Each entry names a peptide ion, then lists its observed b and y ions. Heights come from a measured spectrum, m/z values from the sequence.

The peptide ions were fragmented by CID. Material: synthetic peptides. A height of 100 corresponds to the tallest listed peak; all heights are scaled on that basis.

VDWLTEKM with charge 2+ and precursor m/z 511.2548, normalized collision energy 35
150.058	9	y1
215.103	36	b2
254.625	1	y4^2+
278.153	27	y2
401.182	44	b3
404.207	25	y6^2+
407.196	16	y3
436.729	18	b7^2+
615.314	10	b5
621.328	36	y5
744.356	32	b6
807.407	100	y6
872.451	46	b7
922.434	14	y7

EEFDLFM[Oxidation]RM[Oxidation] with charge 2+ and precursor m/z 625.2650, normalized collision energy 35
259.092	4	b2
322.154	17	y2
365.175	1	y5^2+
406.161	2	b3
422.688	2	y6^2+
469.190	35	y3
496.222	24	y7^2+
521.188	2	b4
616.258	100	y4
634.272	3	b5
729.342	16	y5
781.340	4	b6
844.369	17	y6
928.376	3	b7
991.438	11	y7
1084.477	3	b8

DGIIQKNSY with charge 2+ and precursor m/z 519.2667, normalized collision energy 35
173.056	7	b2
182.081	39	y1
269.113	14	y2
286.140	70	b3
376.701	14	y6^2+
383.156	5	y3
399.224	34	b4
428.730	32	b8^2+
433.243	7	y7^2+
511.251	36	y4
527.282	5	b5
639.310	57	y5
655.377	5	b6
752.394	100	y6
769.420	16	b7
856.452	52	b8

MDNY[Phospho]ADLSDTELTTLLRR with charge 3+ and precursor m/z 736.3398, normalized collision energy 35
247.075	3	b2
329.722	3	y5^2+
331.220	1	y2
361.118	5	b3
436.787	6	y7^2+
444.304	1	y3
501.309	3	y8^2+
551.833	9	y9^2+
604.147	27	b4
609.346	69	y10^2+
652.862	28	y11^2+
658.436	4	y5
675.184	9	b5
709.404	28	y12^2+
759.484	2	y6
766.918	35	y13^2+
790.211	4	b6
802.436	100	y14^2+
872.568	2	y7
903.295	4	b7
923.951	39	y15^2+
980.972	47	y16^2+
990.327	3	b8
1016.950	2	b17^2+
1038.486	33	y17^2+
1102.658	1	y9
1105.354	2	b9

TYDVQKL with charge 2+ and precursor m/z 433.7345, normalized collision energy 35
132.102	1	y1
260.197	4	y2
265.118	37	b2
368.187	8	b6^2+
380.145	7	b3
383.211	2	y6^2+
388.255	4	y3
479.214	3	b4
487.324	6	y4
602.351	100	y5
607.272	4	b5
735.367	5	b6
765.414	2	y6

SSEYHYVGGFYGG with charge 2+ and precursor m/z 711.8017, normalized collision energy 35
296.124	28	y3
443.193	6	y4
467.177	2	b4
500.214	5	y5
557.235	31	y6
564.243	14	b10^2+
604.236	6	b5
624.770	11	y11^2+
645.775	100	b11^2+
656.304	19	y7
668.286	1	y12^2+
674.286	51	b12^2+
767.299	11	b6
819.367	5	y8
866.368	67	b7
923.389	17	b8
956.426	6	y9
980.411	17	b9
1119.489	5	y10
1127.479	95	b10
1248.532	2	y11
1290.543	9	b11

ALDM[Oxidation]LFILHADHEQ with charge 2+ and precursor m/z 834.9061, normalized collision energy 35
276.119	3	y2
300.155	4	b3
413.178	20	y3
425.196	1	y7^2+
447.191	9	b4
528.205	15	y4
555.272	2	y9^2+
560.275	14	b5
599.242	44	y5
611.814	2	y10^2+
628.821	3	b11^2+
685.332	46	y11^2+
697.350	31	b12^2+
707.343	30	b6
736.301	91	y6
742.846	45	y12^2+
761.872	100	b13^2+
799.388	8	y13^2+
820.427	18	b7
849.385	82	y7
933.511	22	b8
962.469	69	y8
1070.570	35	b9
1109.537	66	y9
1141.607	14	b10
1222.621	17	y10
1256.634	22	b11
1369.657	1	y11
1393.693	13	b12
1484.684	3	y12
1522.736	4	b13

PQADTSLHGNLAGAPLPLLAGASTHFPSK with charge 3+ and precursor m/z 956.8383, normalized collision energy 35
297.156	3	b3
308.166	1	y5^2+
331.198	14	y3
358.690	1	y6^2+
402.206	1	y7^2+
412.183	11	b4
425.706	3	b8^2+
437.725	3	y8^2+
454.217	2	b9^2+
466.235	3	y9^2+
478.266	11	y4
501.754	3	y10^2+
511.239	5	b10^2+
513.230	4	b5
558.296	3	y11^2+
567.781	10	b11^2+
600.262	2	b6
603.299	8	b12^2+
615.325	12	y5
631.810	10	b13^2+
663.364	41	y13^2+
667.328	28	b14^2+
713.346	6	b7
715.855	10	b15^2+
716.373	21	y6
719.906	4	y14^2+
768.433	43	y15^2+
772.397	36	b16^2+
803.405	30	y7
820.923	15	b17^2+
832.462	8	y17^2+
850.405	24	b8
867.981	18	y18^2+
874.442	18	y8
877.465	28	b18^2+
907.427	10	b9
924.523	36	y19^2+
931.463	87	y9
934.007	27	b19^2+
969.526	7	b20^2+
981.544	8	y20^2+
998.037	9	b21^2+
1002.500	64	y10
1010.055	33	y21^2+
1021.470	7	b10
1033.555	19	b22^2+
1077.071	5	b23^2+
1078.584	40	y22^2+
1115.584	32	y11
1127.595	7	b24^2+
1134.554	25	b11
1178.642	13	y24^2+
1196.124	34	b25^2+
1205.591	30	b12
1228.668	19	y12
1262.612	9	b13
1269.659	98	b26^2+
1286.680	7	y26^2+
1318.185	11	b27^2+
1322.198	22	y27^2+
1325.721	100	y13
1333.650	77	b14
1361.701	7	b28^2+
1386.227	2	y28^2+
1430.702	2	b15
1438.805	5	y14
1535.858	40	y15
1543.786	35	b16
1606.895	2	y16
1640.839	3	b17
1663.917	5	y17
1734.954	1	y18

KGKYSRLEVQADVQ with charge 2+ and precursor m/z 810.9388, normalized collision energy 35
432.209	1	y4
560.267	2	y5
595.338	5	b10^2+
630.857	9	b11^2+
659.336	2	y6
688.370	64	b12^2+
718.381	3	y12^2+
720.415	3	b6
737.904	100	b13^2+
746.891	9	y13^2+
833.499	1	b7
962.542	6	b8
1061.610	9	b9
1144.596	2	y10
1189.669	4	b10
1260.706	2	b11
1307.659	2	y11
1375.733	4	b12
1474.801	4	b13

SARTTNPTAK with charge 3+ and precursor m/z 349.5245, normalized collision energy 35
147.113	2	y1
159.076	4	b2
208.616	45	b4^2+
218.150	2	y2
259.140	9	b5^2+
265.650	16	y5^2+
315.178	3	b3
316.162	44	b6^2+
319.198	6	y3
364.688	2	b7^2+
366.698	1	y7^2+
415.212	3	b8^2+
416.225	100	b4
444.749	30	y8^2+
450.730	3	b9^2+
480.267	4	y9^2+
517.273	10	b5
530.293	8	y5
631.341	15	y6

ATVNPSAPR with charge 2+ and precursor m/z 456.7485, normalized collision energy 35
173.092	7	b2
175.119	2	y1
215.624	1	y4^2+
264.150	11	y5^2+
272.172	19	y2
343.209	7	y3
370.706	30	y7^2+
386.203	36	b4
421.230	3	y8^2+
430.241	6	y4
483.256	2	b5
527.294	100	y5
570.288	2	b6
641.337	41	y6
740.405	10	y7

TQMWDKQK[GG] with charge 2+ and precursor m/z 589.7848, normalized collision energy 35
230.114	48	b2
261.156	2	y1
361.154	18	b3
459.711	4	b7^2+
475.232	11	y6^2+
517.309	23	y3
539.261	8	y7^2+
547.233	11	b4
632.336	30	y4
662.260	11	b5
818.416	59	y5
949.456	100	y6

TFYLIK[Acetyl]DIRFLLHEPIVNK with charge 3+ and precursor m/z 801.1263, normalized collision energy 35
249.123	5	b2
261.156	4	y2
285.684	1	y5^2+
350.205	2	y6^2+
360.224	3	y3
412.187	11	b3
418.735	8	y7^2+
462.247	3	b7^2+
473.308	10	y4
475.277	2	y8^2+
525.271	9	b4
531.819	4	y9^2+
570.361	31	y5
596.840	10	b9^2+
605.353	5	y10^2+
638.355	7	b5
670.374	24	b10^2+
683.404	14	y11^2+
699.404	16	y6
726.916	7	b11^2+
739.946	22	y12^2+
783.458	62	b12^2+
808.460	3	b6
836.462	28	y7
851.988	11	b13^2+
882.512	24	y14^2+
916.509	45	b14^2+
923.487	9	b7
939.054	38	y15^2+
949.547	17	y8
965.035	6	b15^2+
995.596	56	y16^2+
1021.577	21	b16^2+
1036.571	2	b8
1062.631	7	y9
1071.112	29	b17^2+
1077.128	100	y17^2+
1128.133	14	b18^2+
1150.662	2	y18^2+
1192.672	3	b9
1209.699	5	y10
1339.741	8	b10
1452.825	4	b11
1478.884	1	y12
1565.909	9	b12

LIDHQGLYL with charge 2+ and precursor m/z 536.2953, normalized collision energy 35
227.175	7	b2
240.134	1	b4^2+
295.165	62	y2
342.202	2	b3
389.216	2	b7^2+
408.249	4	y3
465.271	2	y4
470.748	73	b8^2+
479.261	9	b4
593.329	3	y5
607.320	4	b5
664.341	5	b6
730.388	3	y6
777.425	100	b7
845.415	37	y7
940.489	55	b8
958.499	2	y8